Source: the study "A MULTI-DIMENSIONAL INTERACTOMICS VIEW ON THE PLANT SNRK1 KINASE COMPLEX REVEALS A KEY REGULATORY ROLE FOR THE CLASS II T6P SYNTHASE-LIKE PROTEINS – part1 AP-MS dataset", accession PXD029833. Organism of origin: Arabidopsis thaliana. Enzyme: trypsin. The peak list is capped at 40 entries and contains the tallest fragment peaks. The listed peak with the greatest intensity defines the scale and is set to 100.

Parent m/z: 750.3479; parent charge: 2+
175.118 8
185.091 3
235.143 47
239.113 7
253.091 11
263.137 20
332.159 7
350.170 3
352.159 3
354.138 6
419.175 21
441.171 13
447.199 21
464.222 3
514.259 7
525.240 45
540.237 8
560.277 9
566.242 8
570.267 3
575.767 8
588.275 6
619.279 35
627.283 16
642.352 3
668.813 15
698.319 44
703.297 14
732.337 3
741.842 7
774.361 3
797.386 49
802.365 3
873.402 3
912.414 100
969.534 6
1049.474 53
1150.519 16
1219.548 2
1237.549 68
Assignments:
m/z 175.118: y1 +R
m/z 464.222: y3 +W[Dioxidation]A
m/z 627.283: y4 +Y
m/z 698.319: y5 +A
m/z 797.386: y6 +V
m/z 912.414: y7 +D
m/z 1049.474: y8 +H
m/z 525.240: y8 2+
m/z 1150.519: y9 +T
m/z 575.767: y9 2+
m/z 1237.549: y10 +S
m/z 619.279: y10 2+
m/z 668.813: y11 2+ +V
m/z 263.137: b2 +YV
m/z 350.170: b3 +S
m/z 588.275: b5 +TH
m/z 703.297: b6 +D
m/z 802.365: b7 +V
m/z 873.402: b8 +A
m/z 447.199: y3-NH3
m/z 1219.548: y10-H2O
m/z 332.159: b3-H2O
m/z 570.267: b5-H2O
m/z 235.143: a2
m/z 560.277: a5
m/z 239.113: int. TH
m/z 253.091: int. HD
m/z 352.159: int. HDV
m/z 354.138: int. THD
m/z 441.171: int. STHD
Best candidate: YVSTHDVAYW[Dioxidation]AR
Probability: 90%
Alternatives: -
Modifications: dioxidation on W10
Mass error: -1.9 ppm
Bonds covered: 10 of 11
Protein match: Alpha,alpha-trehalose-phosphate synthase [UDP-forming] 5 (TPS5, O23617)
Measured neutral mass: 1498.681 Da